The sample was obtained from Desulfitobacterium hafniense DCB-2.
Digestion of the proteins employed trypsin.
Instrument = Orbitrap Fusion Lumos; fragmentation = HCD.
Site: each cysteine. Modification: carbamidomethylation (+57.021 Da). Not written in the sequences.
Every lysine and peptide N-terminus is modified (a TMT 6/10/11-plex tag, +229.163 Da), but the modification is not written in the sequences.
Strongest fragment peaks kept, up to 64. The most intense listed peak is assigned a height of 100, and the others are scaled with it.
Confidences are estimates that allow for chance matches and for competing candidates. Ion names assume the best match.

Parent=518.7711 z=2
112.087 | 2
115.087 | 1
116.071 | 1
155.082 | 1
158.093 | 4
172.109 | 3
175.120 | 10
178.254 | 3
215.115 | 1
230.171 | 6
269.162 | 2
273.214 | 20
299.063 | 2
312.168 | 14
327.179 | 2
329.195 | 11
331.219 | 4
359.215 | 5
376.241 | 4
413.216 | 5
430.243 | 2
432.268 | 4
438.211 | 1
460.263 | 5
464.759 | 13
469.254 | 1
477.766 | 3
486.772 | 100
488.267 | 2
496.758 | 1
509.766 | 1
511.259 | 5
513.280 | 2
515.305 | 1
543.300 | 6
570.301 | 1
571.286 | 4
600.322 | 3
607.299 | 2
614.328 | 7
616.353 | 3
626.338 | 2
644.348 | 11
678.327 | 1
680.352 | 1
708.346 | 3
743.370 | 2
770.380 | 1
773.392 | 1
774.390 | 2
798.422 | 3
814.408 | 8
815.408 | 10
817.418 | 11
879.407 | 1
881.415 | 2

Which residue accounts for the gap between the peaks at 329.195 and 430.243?
They sit 101.048 apart, and that matches threonine (T) (residue mass 101.048).

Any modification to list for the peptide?
Yes, it bears oxidation on M3.

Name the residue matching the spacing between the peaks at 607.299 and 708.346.
Subtraction gives 101.047, which matches the residue mass of threonine (T) (101.048).

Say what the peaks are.
112.087 -> Imm-R-NH3 | 158.093 -> y1-NH3 | 175.120 -> y1 | 215.115 -> y2-NH3 | 230.171 -> tag ion | 312.168 -> y3-NH3 | 329.195 -> y3 | 331.219 -> a1 | 359.215 -> b1 | 413.216 -> y4-NH3 | 430.243 -> y4 | 432.268 -> a2 | 460.263 -> b2 | 486.772 -> p-CH4SO++ | 509.766 -> p-H2O++ | 513.280 -> y5-CH4SO | 543.300 -> b3-CH4SO | 607.299 -> b3 | 614.328 -> y6-CH4SO | 644.348 -> b4-CH4SO | 678.327 -> y6 | 680.352 -> a4 | 708.346 -> b4 | 798.422 -> b6-CH4SO

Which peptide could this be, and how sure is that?
1. ETM(+15.99)TPGR	0.99

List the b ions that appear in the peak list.
b1, b2, b3 and b4.